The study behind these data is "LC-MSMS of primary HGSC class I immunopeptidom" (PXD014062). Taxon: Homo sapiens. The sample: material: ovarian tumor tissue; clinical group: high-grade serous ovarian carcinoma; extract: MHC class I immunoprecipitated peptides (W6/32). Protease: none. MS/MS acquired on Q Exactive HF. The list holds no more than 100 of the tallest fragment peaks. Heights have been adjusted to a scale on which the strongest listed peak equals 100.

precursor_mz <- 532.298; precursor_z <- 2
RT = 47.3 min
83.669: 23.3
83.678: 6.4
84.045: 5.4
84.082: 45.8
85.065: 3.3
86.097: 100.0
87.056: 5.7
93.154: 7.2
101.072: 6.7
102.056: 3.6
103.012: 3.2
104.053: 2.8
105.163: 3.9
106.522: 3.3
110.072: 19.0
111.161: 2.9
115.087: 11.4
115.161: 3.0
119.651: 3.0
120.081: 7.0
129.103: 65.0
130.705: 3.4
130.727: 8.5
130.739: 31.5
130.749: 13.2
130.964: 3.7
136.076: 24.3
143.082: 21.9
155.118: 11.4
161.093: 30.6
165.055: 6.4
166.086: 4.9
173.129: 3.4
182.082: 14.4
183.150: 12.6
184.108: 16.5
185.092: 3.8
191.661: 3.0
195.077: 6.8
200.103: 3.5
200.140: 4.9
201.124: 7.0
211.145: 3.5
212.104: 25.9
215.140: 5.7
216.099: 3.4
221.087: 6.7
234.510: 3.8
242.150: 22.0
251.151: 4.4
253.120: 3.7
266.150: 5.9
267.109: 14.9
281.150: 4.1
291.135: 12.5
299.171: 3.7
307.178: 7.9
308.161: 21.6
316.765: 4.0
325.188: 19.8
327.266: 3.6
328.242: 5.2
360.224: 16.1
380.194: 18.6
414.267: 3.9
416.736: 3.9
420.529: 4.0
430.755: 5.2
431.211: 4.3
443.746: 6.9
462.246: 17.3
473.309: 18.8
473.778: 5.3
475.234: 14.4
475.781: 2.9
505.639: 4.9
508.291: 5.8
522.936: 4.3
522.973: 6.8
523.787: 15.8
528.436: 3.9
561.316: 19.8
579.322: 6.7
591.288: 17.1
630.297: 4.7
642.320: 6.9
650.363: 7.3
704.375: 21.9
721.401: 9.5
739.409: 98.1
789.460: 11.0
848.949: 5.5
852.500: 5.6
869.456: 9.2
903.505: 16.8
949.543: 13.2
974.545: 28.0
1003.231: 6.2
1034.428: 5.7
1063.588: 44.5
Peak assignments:
m/z 84.045: immonium E-18
m/z 84.082: immonium K-17
m/z 86.097: immonium L/I
m/z 87.056: a1
m/z 102.056: immonium E
m/z 110.072: immonium H
m/z 143.082: y2-18
m/z 161.093: y2
m/z 183.150: internal PL-28
m/z 184.108: a2
m/z 195.077: b2-17
m/z 200.140: internal KA
m/z 211.145: internal PL
m/z 212.104: b2
m/z 251.151: internal LH
m/z 267.109: internal HE
m/z 307.178: b3-18
m/z 308.161: b3-17
m/z 325.188: b3
m/z 360.224: y4
m/z 380.194: internal LHE
m/z 416.736: b7^2
m/z 443.746: b8-17^2
m/z 462.246: b4
m/z 473.309: y5
m/z 508.291: internal HELK
m/z 523.787: parent-17^2
m/z 591.288: b5
m/z 704.375: b6
m/z 721.401: y7-18
m/z 739.409: y7
m/z 852.500: y8
m/z 903.505: b8
m/z 949.543: y9
m/z 974.545: b9
m/z 1063.588: parent
Interpretation: NPLHELKAAA - confident
Mods: none
Calculated monoisotopic mass: 1062.5822 Da
Explained intensity: 58%
Backbone bonds with an ion: 9 of 9
Taxon: Homo sapiens
Observed mass: 1062.581 Da